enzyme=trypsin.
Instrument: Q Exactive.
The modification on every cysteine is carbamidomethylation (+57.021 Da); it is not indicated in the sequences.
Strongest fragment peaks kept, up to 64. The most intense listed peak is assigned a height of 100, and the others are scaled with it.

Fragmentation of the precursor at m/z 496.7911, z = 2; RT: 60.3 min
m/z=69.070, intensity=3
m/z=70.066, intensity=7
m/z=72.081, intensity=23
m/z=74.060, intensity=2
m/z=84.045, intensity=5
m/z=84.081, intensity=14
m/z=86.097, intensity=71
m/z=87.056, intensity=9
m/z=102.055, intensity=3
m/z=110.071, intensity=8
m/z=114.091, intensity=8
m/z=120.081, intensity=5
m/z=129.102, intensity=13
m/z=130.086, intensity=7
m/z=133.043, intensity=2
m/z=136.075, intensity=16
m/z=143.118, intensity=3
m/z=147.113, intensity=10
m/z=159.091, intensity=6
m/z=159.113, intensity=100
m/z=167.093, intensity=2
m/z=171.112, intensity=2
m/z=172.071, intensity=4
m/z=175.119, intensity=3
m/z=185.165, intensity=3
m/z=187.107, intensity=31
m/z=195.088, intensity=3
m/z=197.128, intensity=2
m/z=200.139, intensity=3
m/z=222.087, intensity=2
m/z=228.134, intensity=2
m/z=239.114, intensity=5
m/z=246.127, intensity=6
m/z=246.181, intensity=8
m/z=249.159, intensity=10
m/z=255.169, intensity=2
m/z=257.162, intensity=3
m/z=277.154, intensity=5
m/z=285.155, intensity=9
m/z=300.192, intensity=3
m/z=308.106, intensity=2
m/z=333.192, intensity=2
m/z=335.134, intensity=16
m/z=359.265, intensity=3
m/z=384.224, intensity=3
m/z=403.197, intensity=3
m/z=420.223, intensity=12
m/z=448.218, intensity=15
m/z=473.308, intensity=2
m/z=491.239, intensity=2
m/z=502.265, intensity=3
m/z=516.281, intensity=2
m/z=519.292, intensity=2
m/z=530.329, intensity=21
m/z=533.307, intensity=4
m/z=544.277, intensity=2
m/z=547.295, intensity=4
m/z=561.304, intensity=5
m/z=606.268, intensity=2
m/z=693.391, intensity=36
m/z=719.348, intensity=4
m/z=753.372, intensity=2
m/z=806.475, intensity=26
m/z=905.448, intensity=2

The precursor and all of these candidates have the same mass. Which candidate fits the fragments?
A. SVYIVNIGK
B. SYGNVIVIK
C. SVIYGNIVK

It's C: SVIYGNIVK.

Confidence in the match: almost certain, 99%
Fragment annotation:
72.081,immonium V
84.081,immonium K-NH3
86.097,immonium L/I
87.056,immonium N
129.102,y1-H2O
130.086,y1-NH3
136.075,immonium Y
147.113,y1
159.113,a2
172.071,GN internal
187.107,b2
200.139,NI-CO internal
228.134,NI internal
246.181,y2
249.159,IY-CO internal
277.154,IY internal
285.155,GNI internal
300.192,b3
335.134,YGN internal
359.265,y3
384.224,GNIV internal
448.218,IYGN internal
473.308,y4
502.265,b5-H2O
530.329,y5
693.391,y6
806.475,y7